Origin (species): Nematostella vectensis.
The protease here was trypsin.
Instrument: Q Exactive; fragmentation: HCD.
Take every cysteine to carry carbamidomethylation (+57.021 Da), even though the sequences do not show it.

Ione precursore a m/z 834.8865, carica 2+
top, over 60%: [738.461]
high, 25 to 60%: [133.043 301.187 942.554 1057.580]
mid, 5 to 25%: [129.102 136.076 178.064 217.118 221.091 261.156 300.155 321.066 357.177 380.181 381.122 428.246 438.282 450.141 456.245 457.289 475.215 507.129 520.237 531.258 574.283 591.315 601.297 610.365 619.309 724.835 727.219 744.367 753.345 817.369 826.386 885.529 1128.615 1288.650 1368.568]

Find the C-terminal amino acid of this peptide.
Lysine [K].

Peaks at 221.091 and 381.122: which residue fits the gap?
The separation is 160.031, consistent with cysteine (C) with carbamidomethylation at residue mass 160.031.

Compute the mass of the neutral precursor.
The m/z less the proton mass (1.00728), all multiplied by 2, is 1667.758 Da.

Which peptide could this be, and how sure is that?
YGCCADGFPALRPGK (99%)

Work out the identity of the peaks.
y3 301.187 | y4 457.289 | y7 738.461 | y8 885.529 | y9 942.554 | y10 1057.580 | y11 1128.615 | y12 1288.650 | y13(2+) 724.835 | y14(2+) 753.345 | b2 221.091 | b3 381.122 | b6 727.219 | b12 1368.568 | y1-H2O 129.102 | internal-CC 321.066 | internal-PALR 438.282 | internal-CCAD 507.129 | immonium C(cam) 133.043 | immonium Y 136.076